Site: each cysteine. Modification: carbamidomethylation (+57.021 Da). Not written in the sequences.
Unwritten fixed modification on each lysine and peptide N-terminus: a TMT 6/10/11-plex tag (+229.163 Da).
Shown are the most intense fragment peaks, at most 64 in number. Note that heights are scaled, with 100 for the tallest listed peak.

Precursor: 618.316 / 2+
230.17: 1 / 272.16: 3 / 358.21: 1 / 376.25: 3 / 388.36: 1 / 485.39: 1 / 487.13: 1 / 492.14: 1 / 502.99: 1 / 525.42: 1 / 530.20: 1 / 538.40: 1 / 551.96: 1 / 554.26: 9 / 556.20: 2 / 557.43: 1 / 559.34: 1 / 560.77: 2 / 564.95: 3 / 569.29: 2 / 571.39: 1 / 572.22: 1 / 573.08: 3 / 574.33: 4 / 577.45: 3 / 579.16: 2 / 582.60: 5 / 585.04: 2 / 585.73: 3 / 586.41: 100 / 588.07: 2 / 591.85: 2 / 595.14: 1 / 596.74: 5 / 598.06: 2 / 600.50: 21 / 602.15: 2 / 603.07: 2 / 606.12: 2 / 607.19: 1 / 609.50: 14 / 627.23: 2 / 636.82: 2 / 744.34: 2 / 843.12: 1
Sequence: QEQEVAM[Oxidation]R - 90%
Modifications: oxidation on M7 | Calculated mass: 1234.6179 Da | Explained intensity: 8% | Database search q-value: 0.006 | Protein match: Laminin subunit alpha-1 (LAMA1, P25391) | Residues: 1283-1290 | Precursor neutral mass: 1234.617 Da
What each peak is:
| m/z | ion |
|---|---|
| 376.25 | y3-NH3 |
| 609.50 | parent-H2O++ |

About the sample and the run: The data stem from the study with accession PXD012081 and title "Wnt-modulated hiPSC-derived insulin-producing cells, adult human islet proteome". Taxonomy: Homo sapiens. Cleaved with trypsin. Measured on Orbitrap Fusion (CID). Fragments were measured at unit resolution, so match them within 0.5 m/z.